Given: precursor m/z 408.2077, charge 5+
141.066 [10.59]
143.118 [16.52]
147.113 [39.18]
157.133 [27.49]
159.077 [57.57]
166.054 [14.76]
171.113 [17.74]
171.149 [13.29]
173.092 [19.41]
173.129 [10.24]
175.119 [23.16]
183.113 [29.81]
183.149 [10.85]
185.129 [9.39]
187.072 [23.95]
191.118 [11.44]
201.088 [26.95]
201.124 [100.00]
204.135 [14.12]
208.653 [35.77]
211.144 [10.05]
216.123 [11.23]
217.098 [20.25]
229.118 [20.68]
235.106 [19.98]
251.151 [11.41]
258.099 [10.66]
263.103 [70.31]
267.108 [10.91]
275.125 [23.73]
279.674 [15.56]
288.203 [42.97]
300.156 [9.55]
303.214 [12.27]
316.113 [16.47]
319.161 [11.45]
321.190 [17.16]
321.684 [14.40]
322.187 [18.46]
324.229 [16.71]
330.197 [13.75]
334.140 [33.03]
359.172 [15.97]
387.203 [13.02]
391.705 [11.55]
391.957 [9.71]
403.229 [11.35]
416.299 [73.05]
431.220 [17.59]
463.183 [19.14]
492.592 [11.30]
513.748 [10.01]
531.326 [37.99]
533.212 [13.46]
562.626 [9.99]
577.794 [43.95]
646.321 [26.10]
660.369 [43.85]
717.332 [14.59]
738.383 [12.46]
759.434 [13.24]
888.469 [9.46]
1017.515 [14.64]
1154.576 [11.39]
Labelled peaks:
mz,ion
147.113,y_1 +K
303.214,y_2 +R
416.299,y_3 +L
208.653,y_3^2+
531.326,y_4 +D
660.369,y_5 +E
759.434,y_6 +V
888.469,y_7 +E
1017.515,y_8 +E
1154.576,y_9 +H
577.794,y_9^2+
646.321,y_10^2+ +H
431.220,y_10^3+
738.383,y_12^2+ +AL
492.592,y_12^3+
263.103,b_2 +FD
334.140,b_3 +A
463.183,b_4 +E
321.684,y_5-H2O^2+
235.106,a_2
143.118,int(VA-CO)
157.133,int(AL-CO)
159.077,int(DA-CO)
171.113,int(VA)
173.092,int(AE-CO)
185.129,int(AL)
187.072,int(DA)
201.088,int(AE)
201.124,int(EV-CO)
229.118,int(EV)
251.151,int(LH)
267.108,int(HE)
275.125,int(HH)
300.156,int(AEV)
316.113,int(DAE)
322.187,int(ALH)
533.212,int(HHEE)
Plausible peptides:
1. FDAEVALHHEEVEDLRK, confident
Modified residues: none
Theoretical neutral mass: 2035.9963 Da
Mass error: +2.8 ppm
Share of listed intensity explained: 71%
Backbone bonds with an ion: 14 of 16
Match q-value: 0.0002
Protein: Paramyosin (unc-15, P10567)
Organism: Caenorhabditis elegans

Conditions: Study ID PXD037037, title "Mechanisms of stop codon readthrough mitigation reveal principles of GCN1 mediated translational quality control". Organisms in this study: Caenorhabditis elegans and Homo sapiens. The protease here was trypsin. Data were collected with HCD fragmentation on Q Exactive HF.